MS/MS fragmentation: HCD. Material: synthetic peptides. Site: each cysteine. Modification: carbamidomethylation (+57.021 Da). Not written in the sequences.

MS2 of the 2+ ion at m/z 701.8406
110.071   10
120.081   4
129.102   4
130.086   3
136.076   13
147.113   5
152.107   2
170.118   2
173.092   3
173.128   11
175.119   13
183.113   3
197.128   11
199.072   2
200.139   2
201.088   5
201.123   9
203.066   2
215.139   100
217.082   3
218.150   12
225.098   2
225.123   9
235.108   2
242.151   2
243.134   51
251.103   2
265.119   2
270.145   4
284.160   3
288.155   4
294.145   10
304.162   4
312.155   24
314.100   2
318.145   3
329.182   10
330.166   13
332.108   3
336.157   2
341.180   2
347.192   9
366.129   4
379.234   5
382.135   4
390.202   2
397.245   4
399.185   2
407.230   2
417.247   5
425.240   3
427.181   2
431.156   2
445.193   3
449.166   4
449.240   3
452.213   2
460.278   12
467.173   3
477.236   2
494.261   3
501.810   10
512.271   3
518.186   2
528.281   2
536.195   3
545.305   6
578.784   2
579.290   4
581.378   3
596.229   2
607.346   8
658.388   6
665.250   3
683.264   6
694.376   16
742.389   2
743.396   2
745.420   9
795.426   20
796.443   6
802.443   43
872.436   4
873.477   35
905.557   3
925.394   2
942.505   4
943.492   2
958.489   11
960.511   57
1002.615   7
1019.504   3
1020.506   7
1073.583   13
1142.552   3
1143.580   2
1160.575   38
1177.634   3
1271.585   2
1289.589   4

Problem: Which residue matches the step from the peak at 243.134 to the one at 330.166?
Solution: The residue mass of serine (S) is 87.032, which matches the gap of 87.032.

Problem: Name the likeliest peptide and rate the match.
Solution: LESDYTSFLEAK
How sure: high, 99%

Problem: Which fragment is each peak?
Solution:
* 120.08 = Imm-F
* 129.10 = y1-H2O
* 130.09 = y1-NH3
* 136.08 = Imm-Y
* 147.11 = y1
* 173.09 = int EA-CO
* 199.07 = int ES-H2O
* 200.14 = y2-H2O
* 201.09 = int EA
* 201.12 = y2-NH3
* 203.07 = int SD
* 215.14 = a2
* 217.08 = int ES
* 218.15 = y2
* 225.12 = b2-H2O
* 235.11 = int SF
* 243.13 = b2
* 265.12 = int YT
* 312.16 = b3-H2O
* 314.10 = int ESD-H2O
* 318.15 = int TSF-H2O
* 329.18 = y3-H2O
* 330.17 = b3
* 332.11 = int ESD
* 336.16 = int TSF
* 347.19 = y3
* 366.13 = int SDY
* 390.20 = int FLE
* 427.18 = b4-H2O
* 445.19 = b4
* 449.24 = int TSFL
* 460.28 = y4
* 477.24 = int SFLE
* 607.35 = y5
* 694.38 = y6
* 795.43 = y7
* 925.39 = b8-H2O
* 958.49 = y8
* 1271.59 = y11-H2O
* 1289.59 = y11
Probable second peptide in the scan: ELSLSAGSLQLER, charge 2, m/z 701.88; its peaks: y1 175.12, y2 304.16, y3 417.25, y4 545.31, y5 658.39, y6 745.42, y7 802.44, y8 873.48, y9 960.51